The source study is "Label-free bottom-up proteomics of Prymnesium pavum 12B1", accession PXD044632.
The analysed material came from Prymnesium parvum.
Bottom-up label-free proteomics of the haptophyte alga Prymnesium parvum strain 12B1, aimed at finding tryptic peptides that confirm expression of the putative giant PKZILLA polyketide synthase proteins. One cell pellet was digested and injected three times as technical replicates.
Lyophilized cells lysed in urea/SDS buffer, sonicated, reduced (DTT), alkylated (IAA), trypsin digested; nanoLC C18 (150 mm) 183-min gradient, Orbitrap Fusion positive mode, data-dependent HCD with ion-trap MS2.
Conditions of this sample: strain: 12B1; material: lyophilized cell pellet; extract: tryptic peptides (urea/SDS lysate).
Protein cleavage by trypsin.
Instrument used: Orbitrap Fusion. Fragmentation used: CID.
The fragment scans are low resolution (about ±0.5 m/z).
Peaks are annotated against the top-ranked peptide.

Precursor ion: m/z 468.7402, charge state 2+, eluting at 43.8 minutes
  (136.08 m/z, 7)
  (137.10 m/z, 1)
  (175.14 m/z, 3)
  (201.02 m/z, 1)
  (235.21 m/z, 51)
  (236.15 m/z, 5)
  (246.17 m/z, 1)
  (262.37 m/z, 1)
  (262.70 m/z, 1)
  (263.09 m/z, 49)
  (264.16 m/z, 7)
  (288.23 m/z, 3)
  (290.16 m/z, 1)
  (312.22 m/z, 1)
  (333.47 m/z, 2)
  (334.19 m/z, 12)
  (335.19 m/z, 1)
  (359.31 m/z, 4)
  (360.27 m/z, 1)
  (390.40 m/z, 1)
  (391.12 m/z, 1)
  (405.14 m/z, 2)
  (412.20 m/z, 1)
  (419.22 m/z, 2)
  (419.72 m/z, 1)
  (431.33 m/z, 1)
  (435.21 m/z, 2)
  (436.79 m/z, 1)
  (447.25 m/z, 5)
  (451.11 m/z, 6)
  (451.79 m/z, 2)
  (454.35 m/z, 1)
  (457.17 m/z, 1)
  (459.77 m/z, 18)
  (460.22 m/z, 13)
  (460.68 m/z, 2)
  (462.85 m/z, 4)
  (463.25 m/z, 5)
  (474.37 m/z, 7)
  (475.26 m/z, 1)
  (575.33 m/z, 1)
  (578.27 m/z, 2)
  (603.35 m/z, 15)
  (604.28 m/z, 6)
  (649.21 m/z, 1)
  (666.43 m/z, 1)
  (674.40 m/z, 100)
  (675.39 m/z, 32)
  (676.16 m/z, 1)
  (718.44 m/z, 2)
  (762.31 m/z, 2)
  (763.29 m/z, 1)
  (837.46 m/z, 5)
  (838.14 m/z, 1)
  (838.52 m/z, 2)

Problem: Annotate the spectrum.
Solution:
136.08,immonium Y
175.14,y1
235.21,a2
263.09,b2
288.23,y2
334.19,b3
359.31,y3
360.27,y3 isotope
419.22,y7^2+
459.77,parent-H2O^2+
463.25,b4
474.37,y4
475.26,y4 isotope
603.35,y5
604.28,y5 isotope
674.40,y6
675.39,y6 isotope
762.31,b7
763.29,b7 isotope
837.46,y7

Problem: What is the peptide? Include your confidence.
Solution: VYAEDALR (confidence 99%)

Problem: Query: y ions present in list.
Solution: y1, y2, y3, y4, y5, y6 and y7.

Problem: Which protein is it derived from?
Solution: Propionyl-CoA carboxylase alpha chain, mitochondrial (AB1Y20_020097, A0AB34JU76), residues 347 to 354.